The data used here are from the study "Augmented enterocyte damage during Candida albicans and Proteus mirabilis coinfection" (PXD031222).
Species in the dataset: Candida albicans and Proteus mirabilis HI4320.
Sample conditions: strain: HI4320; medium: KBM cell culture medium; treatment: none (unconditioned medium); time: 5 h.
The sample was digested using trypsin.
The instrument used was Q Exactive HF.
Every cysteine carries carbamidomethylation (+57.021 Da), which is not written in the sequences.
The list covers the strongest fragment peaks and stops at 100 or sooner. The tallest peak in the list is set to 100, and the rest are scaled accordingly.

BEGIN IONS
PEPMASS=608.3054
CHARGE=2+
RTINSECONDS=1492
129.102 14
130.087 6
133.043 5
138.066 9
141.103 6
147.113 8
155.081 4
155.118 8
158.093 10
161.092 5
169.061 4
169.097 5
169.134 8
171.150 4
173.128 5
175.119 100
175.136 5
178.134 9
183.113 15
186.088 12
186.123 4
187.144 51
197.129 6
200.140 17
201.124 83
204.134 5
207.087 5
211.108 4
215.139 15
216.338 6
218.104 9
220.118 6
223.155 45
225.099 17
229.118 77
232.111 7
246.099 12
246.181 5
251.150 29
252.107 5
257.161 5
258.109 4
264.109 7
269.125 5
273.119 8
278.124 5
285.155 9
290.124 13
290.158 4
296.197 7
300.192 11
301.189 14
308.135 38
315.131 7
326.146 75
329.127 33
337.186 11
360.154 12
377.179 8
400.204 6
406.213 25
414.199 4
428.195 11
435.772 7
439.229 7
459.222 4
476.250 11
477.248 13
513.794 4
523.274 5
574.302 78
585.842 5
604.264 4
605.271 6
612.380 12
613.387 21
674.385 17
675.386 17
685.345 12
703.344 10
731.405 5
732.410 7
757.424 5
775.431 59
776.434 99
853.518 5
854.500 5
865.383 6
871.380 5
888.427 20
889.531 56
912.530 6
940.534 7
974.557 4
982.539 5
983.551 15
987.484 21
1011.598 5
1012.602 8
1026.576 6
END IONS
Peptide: VEVGQEPACVK
Confidence: 0.99
Modified residues: only the fixed ones; Elemental formula: C51H86N14O18S; Monoisotopic mass: 1214.5965 Da; Matched intensity: 29%; Species: Proteus mirabilis; Precursor neutral mass: 1214.596 Da
Interpreted peaks: 129.102 (y1-H2O), 130.087 (y1-NH3), 133.043 (imm C(cam)), 147.113 (y1), 201.124 (a2), 211.108 (b2-H2O), 229.118 (b2), 246.181 (y2), 285.155 (internal-VGQ), 300.192 (a3), 315.131 (internal-GQE), 329.127 (internal-PAC), 406.213 (y3), 414.199 (internal-EVGQ), 428.195 (internal-PACV), 477.248 (y4), 574.302 (y5), 703.344 (y6), 888.427 (y8), 987.484 (y9)
Further peaks fit a co-eluting peptide: TSHITVVVSDR, charge 2, m/z 607.33; its peaks: 175.119 (y1), 326.146 (b3), 377.179 (y3), 439.229 (b4), 476.250 (y4), 674.385 (y6), 775.431 (y7)